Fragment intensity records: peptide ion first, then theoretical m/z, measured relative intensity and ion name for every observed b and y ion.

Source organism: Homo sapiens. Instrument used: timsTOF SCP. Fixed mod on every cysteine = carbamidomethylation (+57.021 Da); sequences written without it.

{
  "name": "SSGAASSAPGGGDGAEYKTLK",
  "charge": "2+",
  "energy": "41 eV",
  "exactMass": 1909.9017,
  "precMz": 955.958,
  "ions": {"303.130": [85, "b4"], "374.167": [100, "b5"], "461.199": [75, "b6"], "489.340": [100, "y4"], "548.231": [20, "b7"], "619.268": [35, "b8"], "652.403": [68, "y5"], "781.445": [30, "y6"], "909.504": [40, "y8"], "1138.574": [42, "y11"], "1292.648": [53, "y13"], "1363.685": [62, "y14"]}
}

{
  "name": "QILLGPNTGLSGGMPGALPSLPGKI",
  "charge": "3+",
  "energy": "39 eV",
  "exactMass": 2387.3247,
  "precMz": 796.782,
  "ions": {"242.150": [53, "b2"], "260.197": [38, "y2"], "317.218": [26, "y3"], "355.234": [17, "b3"], "356.224": [16, "y7²⁺"], "414.271": [62, "y4"], "525.321": [100, "y11²⁺"], "525.340": [68, "b5"], "527.355": [36, "y5"], "614.387": [42, "y6"], "619.352": [7, "y13²⁺"], "711.440": [28, "y7"], "736.435": [58, "b7"], "824.524": [16, "y8"], "837.483": [34, "b8"], "894.504": [44, "b9"], "952.583": [42, "y10"], "1007.588": [37, "b10"], "1049.635": [36, "y11"], "1237.697": [25, "y13"], "1436.757": [36, "b15"]}
}

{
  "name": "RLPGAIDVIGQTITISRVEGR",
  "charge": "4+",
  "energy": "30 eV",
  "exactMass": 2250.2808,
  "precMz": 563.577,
  "ions": {"232.140": [19, "y2"], "270.192": [27, "b2"], "304.698": [24, "b6²⁺"], "352.196": [34, "y6²⁺"], "361.183": [9, "y3"], "362.211": [34, "b7²⁺"], "367.245": [14, "b3"], "424.267": [17, "b4"], "459.262": [36, "y8²⁺"], "460.251": [13, "y4"], "468.287": [23, "b9²⁺"], "495.304": [77, "b5"], "515.804": [27, "y9²⁺"], "566.328": [21, "y10²⁺"], "608.388": [33, "b6"], "630.357": [44, "y11²⁺"], "658.868": [85, "y12²⁺"], "715.410": [100, "y13²⁺"], "723.415": [100, "b7"], "764.944": [16, "y14²⁺"], "816.469": [14, "y7"], "822.457": [18, "y15²⁺"], "822.483": [29, "b8"], "878.999": [12, "y16²⁺"], "935.567": [13, "b9"], "1131.648": [9, "y10"]}
}

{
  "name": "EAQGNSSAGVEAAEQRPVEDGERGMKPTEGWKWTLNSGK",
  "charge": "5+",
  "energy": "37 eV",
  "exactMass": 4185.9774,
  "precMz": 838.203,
  "ions": {"291.166": [100, "y3"], "329.146": [63, "b3"], "500.210": [10, "b5"], "518.293": [66, "y5"], "619.341": [47, "y6"], "703.857": [46, "y12²⁺"], "802.333": [33, "b9"], "805.420": [48, "y7"], "901.401": [58, "b10"], "933.515": [36, "y8"]}
}

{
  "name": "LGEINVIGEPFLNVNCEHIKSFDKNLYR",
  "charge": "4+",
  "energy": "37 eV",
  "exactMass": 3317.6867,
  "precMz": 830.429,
  "ions": {"300.155": [100, "b3"], "413.239": [10, "b4"], "451.266": [40, "y3"], "527.282": [83, "b5"], "565.309": [9, "y4"], "585.817": [66, "y9²⁺"], "626.351": [49, "b6"], "693.404": [46, "y5"], "710.888": [92, "y11²⁺"], "739.435": [21, "b7"], "775.410": [97, "y12²⁺"], "796.456": [43, "b8"], "855.425": [67, "y13²⁺"], "912.446": [50, "y14²⁺"], "925.499": [11, "b9"], "955.500": [77, "y7"], "961.981": [51, "y15²⁺"], "1019.002": [68, "y16²⁺"], "1042.532": [29, "y8"], "1075.544": [93, "y17²⁺"], "1149.078": [56, "y18²⁺"], "1169.620": [40, "b11"], "1170.627": [27, "y9"], "1197.605": [62, "y19²⁺"]}
}

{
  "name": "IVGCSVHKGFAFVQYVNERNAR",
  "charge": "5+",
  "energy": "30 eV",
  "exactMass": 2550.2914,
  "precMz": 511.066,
  "ions": {"270.181": [45, "b3"], "323.175": [58, "y5²⁺"], "360.199": [26, "y3"], "377.189": [50, "b7²⁺"], "380.196": [79, "y6²⁺"], "429.731": [75, "y7²⁺"], "441.237": [23, "b8²⁺"], "511.262": [52, "y8²⁺"], "516.300": [39, "y4"], "575.292": [100, "y9²⁺"], "616.312": [39, "b6"], "624.826": [65, "y10²⁺"], "645.343": [77, "y5"], "652.334": [8, "b12²⁺"], "698.360": [65, "y11²⁺"], "733.879": [46, "y12²⁺"], "759.386": [40, "y6"], "835.924": [44, "y14²⁺"], "858.454": [28, "y7"], "899.971": [30, "y15²⁺"], "938.488": [47, "b9"]}
}

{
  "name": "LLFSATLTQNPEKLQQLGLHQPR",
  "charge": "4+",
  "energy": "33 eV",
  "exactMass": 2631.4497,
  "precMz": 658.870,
  "ions": {"227.175": [54, "b2"], "272.172": [68, "y2"], "325.690": [50, "y5²⁺"], "374.244": [39, "b3"], "400.230": [37, "y3"], "461.276": [36, "b4"], "532.313": [56, "b5"], "537.289": [48, "y4"], "538.802": [80, "y9²⁺"], "595.344": [58, "y10²⁺"], "633.361": [19, "b6"], "650.373": [40, "y5"], "659.391": [38, "y11²⁺"], "707.395": [100, "y6"], "772.439": [42, "y13²⁺"], "820.479": [54, "y7"], "829.460": [35, "y14²⁺"], "893.490": [53, "y15²⁺"], "944.013": [31, "y16²⁺"], "948.537": [45, "y8"], "1000.555": [11, "y17²⁺"], "1051.079": [24, "y18²⁺"], "1076.596": [10, "y9"], "1089.594": [50, "b10"], "1189.680": [51, "y10"]}
}

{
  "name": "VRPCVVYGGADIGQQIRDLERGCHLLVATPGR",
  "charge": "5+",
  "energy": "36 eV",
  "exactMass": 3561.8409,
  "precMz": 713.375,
  "ions": {"232.140": [24, "y2"], "256.177": [10, "b2"], "257.134": [16, "b4²⁺"], "306.668": [14, "b5²⁺"], "329.193": [34, "y3"], "353.230": [9, "b3"], "356.202": [26, "b6²⁺"], "430.241": [13, "y4"], "437.734": [13, "b7²⁺"], "466.245": [28, "b8²⁺"], "494.755": [16, "b9²⁺"], "501.278": [72, "y5"], "513.260": [38, "b4"], "530.274": [24, "b10²⁺"], "587.787": [21, "b11²⁺"], "600.346": [53, "y6"], "612.329": [100, "b5"], "672.840": [17, "b13²⁺"], "711.397": [66, "b6"], "713.430": [40, "y7"], "789.930": [14, "y14²⁺"], "826.515": [19, "y8"], "857.441": [7, "b16²⁺"], "874.460": [14, "b7"], "931.482": [14, "b8"], "963.573": [2, "y9"], "988.503": [11, "b9"], "993.005": [14, "b18²⁺"], "1114.068": [7, "b20²⁺"], "1174.567": [15, "b11"]}
}

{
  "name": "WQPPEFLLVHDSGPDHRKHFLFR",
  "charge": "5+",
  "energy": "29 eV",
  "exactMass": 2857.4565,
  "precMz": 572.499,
  "ions": {"315.145": [21, "b2"], "322.187": [18, "y2"], "360.203": [29, "y5²⁺"], "424.250": [21, "y6²⁺"], "435.271": [14, "y3"], "502.301": [24, "y7²⁺"], "509.251": [23, "b4"], "570.831": [100, "y8²⁺"], "582.340": [28, "y4"], "676.870": [22, "y10²⁺"], "705.381": [20, "y11²⁺"], "719.399": [28, "y5"], "748.897": [13, "y12²⁺"], "785.362": [11, "b6"], "806.411": [16, "y13²⁺"], "847.494": [27, "y6"], "874.940": [12, "y14²⁺"], "898.446": [19, "b7"], "981.016": [17, "y16²⁺"], "1140.654": [14, "y8"]}
}

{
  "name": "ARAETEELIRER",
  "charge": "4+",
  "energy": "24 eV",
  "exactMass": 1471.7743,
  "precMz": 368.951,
  "ions": {"287.177": [18, "y4²⁺"], "299.183": [45, "b3"], "304.162": [60, "y2"], "343.719": [100, "y5²⁺"], "408.240": [57, "y6²⁺"], "428.225": [35, "b4"], "472.762": [52, "y7²⁺"], "573.347": [35, "y4"], "686.431": [35, "y5"]}
}